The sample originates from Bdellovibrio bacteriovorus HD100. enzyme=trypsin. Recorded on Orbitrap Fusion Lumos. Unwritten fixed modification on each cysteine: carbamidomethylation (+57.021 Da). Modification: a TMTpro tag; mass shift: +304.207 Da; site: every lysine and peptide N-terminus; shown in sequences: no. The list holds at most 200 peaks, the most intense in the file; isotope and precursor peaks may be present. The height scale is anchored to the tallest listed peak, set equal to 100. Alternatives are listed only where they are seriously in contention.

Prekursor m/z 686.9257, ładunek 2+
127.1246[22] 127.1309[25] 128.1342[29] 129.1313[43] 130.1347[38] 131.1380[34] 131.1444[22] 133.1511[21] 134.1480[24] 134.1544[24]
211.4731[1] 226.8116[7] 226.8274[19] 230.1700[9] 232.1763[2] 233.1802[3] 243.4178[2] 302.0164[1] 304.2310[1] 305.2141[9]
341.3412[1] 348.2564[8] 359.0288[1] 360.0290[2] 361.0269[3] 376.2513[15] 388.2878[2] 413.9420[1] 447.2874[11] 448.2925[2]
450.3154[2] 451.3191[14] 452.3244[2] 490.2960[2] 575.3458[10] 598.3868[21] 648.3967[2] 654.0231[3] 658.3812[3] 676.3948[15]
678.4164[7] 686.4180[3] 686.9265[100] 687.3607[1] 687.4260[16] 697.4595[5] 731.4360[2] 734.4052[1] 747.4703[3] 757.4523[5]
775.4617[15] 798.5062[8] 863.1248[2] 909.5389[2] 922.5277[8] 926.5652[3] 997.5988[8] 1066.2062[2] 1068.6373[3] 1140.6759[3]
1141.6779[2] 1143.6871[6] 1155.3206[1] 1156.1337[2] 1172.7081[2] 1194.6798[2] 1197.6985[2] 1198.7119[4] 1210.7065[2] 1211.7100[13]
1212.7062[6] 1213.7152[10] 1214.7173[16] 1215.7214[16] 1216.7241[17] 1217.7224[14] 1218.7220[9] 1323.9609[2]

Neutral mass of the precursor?
The expression (m/z − 1.00728) × 2 evaluates to 1371.837 Da.

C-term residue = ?
Lysine [K].

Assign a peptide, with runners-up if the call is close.
AAQTVFK
Confidence: confident, 99%
Close rivals: none in contention

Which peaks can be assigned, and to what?
451.3191,y1
598.3868,y2
697.4595,y3
798.5062,y4
926.5652,y5
997.5988,y6
376.2513,b1
447.2874,b2
575.3458,b3
676.3948,b4
775.4617,b5
922.5277,b6
909.5389,y5-NH3
490.2960,y6-H2O²⁺
658.3812,b4-H2O
757.4523,b5-H2O
348.2564,a1
648.3967,a4
747.4703,a5
678.4164,p-NH3²⁺
686.9265,p²⁺
305.2141,tag ion
127.1246,reporter
127.1309,reporter
128.1342,reporter
129.1313,reporter
130.1347,reporter
131.1380,reporter
131.1444,reporter
133.1511,reporter
134.1480,reporter
134.1544,reporter
448.2925,b2 iso1
452.3244,y1 iso1
687.4260,p²⁺ iso1

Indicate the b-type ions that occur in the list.
b1, b2, b3, b4, b5 and b6.

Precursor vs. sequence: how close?
m/z calculated: 686.9258. Resulting error: -0.2 ppm.